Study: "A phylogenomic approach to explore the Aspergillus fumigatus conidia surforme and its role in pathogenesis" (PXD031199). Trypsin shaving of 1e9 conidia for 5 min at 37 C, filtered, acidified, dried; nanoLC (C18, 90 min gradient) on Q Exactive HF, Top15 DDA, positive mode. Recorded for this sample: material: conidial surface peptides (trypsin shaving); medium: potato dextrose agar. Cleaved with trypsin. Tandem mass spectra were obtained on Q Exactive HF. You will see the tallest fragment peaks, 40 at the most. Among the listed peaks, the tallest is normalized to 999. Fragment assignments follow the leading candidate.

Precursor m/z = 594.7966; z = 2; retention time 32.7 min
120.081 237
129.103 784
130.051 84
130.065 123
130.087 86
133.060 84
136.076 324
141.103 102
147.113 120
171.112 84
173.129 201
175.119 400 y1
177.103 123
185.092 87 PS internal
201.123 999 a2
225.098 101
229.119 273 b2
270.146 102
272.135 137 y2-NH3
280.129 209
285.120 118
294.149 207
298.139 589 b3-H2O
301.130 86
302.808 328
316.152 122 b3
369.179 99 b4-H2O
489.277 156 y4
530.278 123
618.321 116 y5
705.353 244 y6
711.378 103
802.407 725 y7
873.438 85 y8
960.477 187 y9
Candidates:
1. DLSAPSESINR | confident, 99%
Mods: none
Theoretical neutral mass: 1187.5782 Da
Precursor mass error: +0.4 ppm
Share of listed intensity explained: 53%
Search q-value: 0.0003
Termini: one end was not made by the enzyme
Stretches of unproven order: D1-L2, S8-N10